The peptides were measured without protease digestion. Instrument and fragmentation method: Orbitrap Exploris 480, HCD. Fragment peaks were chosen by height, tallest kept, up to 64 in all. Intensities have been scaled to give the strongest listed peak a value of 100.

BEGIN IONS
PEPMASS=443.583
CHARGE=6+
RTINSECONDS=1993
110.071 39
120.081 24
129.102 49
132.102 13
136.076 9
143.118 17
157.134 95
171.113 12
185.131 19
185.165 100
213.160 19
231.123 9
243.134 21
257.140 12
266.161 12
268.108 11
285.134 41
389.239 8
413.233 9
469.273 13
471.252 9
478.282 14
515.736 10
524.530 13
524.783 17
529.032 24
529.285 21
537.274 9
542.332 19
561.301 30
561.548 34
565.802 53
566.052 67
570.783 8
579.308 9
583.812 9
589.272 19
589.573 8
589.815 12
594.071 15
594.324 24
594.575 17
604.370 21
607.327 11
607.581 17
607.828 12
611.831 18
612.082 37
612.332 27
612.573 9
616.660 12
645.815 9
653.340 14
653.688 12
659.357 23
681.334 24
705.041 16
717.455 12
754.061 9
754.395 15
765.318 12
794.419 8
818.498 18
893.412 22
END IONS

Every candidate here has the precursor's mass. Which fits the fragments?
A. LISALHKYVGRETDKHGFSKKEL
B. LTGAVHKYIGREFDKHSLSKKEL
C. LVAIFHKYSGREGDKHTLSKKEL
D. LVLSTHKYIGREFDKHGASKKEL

Select C (LVAIFHKYSGREGDKHTLSKKEL). Matching the b and y ions to the spectrum gives 3 for A, 5 for B, 12 for C and 4 for D.

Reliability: 99%
Peak annotations:
  132.10 y1
  389.24 y3
  604.37 y5
  717.46 y6
  818.50 y7
  478.28 y8++
  542.33 y9++
  616.66 y16+++
  659.36 y17+++
  705.04 y18+++
  754.06 y19+++
  213.16 b2
  243.13 y2-H2O
  469.27 y8-H2O++
  185.17 a2
  413.23 int FHK
  110.07 imm(H)
  120.08 imm(F)
  136.08 imm(Y)
  754.40 y19+++ 13C